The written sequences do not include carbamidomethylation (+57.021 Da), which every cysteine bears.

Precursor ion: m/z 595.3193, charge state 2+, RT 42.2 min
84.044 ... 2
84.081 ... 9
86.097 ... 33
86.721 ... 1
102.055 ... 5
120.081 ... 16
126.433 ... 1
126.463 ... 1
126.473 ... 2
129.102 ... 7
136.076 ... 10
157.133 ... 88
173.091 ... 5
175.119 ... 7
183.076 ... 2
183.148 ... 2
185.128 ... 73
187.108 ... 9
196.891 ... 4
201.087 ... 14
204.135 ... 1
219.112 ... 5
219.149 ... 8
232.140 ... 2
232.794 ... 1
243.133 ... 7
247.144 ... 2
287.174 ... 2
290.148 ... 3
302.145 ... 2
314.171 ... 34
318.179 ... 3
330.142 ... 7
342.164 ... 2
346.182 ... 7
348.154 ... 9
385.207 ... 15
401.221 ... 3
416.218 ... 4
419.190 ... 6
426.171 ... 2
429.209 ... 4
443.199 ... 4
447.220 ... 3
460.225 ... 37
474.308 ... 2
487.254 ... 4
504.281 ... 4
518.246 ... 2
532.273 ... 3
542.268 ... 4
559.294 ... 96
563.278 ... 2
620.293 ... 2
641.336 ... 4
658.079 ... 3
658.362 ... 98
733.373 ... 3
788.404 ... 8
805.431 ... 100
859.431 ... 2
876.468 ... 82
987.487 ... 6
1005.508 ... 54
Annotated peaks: 175.119 y1, 232.140 y2, 346.182 y3, 460.225 y4, 559.294 y5, 658.362 y6, 805.431 y7, 876.468 y8, 1005.508 y9, 185.128 b2, 314.171 b3, 385.207 b4, 532.273 b5, 443.199 y4-NH3, 542.268 y5-NH3, 641.336 y6-NH3, 788.404 y7-NH3, 157.133 a2, 504.281 a5, 173.091 int(EA-CO), 183.076 int(EA-H2O), 201.087 int(EA), 219.112 int(AF), 219.149 int(FV-CO), 243.133 int(LE), 247.144 int(FV), 318.179 int(AFV), 330.142 int(EAF-H2O), 348.154 int(EAF), 447.220 int(EAFV), 84.044 immonium E-H2O, 86.097 immonium L/I, 102.055 immonium E, 120.081 immonium F
Candidate sequences: {"ALEAFVVNNGR": "confident"}
Molecular formula: C52H84N16O16; Mass error: -0.9 ppm; Matched intensity: 89%; Bond coverage: 9 of 10; Organism: Sordaria macrospora; Measured neutral mass: 1188.624 Da

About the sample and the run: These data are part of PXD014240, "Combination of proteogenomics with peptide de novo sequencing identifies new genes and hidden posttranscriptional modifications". Species of origin: Sordaria macrospora. Recorded for this sample: strain: R19027 (wild type); genotype: wild type; genome: PRJNA391581; material: mycelium; time: 7 days; medium: BMM liquid medium; method: trypsin digestion, pH 8. Digestion protease: trypsin.